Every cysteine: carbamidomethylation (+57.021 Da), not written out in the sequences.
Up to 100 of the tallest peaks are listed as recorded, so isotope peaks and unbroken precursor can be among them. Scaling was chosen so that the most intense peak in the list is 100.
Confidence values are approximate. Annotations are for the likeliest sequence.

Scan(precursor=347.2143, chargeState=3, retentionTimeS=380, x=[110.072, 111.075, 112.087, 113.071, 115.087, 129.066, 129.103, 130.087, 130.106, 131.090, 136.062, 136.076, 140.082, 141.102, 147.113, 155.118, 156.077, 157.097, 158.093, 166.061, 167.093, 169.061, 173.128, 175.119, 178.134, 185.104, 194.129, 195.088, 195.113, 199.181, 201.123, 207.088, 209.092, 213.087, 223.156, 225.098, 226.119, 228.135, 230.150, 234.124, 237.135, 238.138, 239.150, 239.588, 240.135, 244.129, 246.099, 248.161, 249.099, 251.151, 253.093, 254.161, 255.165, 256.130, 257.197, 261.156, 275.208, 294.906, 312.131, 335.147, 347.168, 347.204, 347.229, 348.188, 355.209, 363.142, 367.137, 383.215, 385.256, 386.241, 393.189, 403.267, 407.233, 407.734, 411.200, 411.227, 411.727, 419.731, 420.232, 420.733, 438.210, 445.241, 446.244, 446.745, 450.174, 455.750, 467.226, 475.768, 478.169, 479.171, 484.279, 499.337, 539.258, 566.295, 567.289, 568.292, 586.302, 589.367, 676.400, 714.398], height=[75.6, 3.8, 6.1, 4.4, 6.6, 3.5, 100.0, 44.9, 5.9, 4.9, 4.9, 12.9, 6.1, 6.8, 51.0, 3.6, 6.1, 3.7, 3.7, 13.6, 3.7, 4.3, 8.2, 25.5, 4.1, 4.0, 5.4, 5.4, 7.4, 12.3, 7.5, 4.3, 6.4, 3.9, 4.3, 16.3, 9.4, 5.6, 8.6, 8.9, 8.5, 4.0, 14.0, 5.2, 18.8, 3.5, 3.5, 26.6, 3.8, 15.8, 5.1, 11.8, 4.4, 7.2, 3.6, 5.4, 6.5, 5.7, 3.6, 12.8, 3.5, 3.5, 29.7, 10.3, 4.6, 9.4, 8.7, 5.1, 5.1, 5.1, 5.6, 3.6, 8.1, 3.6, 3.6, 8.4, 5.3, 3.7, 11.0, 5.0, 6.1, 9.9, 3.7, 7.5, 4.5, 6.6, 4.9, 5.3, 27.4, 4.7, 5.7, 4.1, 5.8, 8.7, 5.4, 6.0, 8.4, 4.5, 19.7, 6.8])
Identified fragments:
- y1 +K, 147.113
- y2 +K, 275.208
- y3 +Q, 403.267
- y5 +SV, 589.367
- y6 +S, 676.400
- y7²⁺ +H, 407.233
- b7²⁺, 383.215
- y1-H2O, 129.103
- y1-NH3, 130.087
- y2-H2O, 257.197
- y3-H2O, 385.256
- y3-NH3, 386.241
- a2, 199.181
- HSS internal, 312.131
- HSSV internal, 411.200
- immonium H, 110.072
- immonium H isotope, 111.075
- y1-H2O isotope, 130.106
- y1-NH3 isotope, 131.090
- y7²⁺ isotope, 407.734
Top hit: IIHSSVQKK
How sure: almost certain, 99%
Elemental formula: C46H82N14O13; Monoisotopic mass: 1038.6186 Da; Share of listed intensity explained: 37%; Cleavages seen: 6 of 8; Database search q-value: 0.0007; Order taken from the database: S5-V6

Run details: organism=Mus musculus. The sample: strain: C57BL/6J; material: isolated lung alveolar type 2 cells; genotype: wild type (WT/CreERT). The peptides come from proteins digested with trypsin. MS instrument: Q Exactive HF | fragmentation: HCD.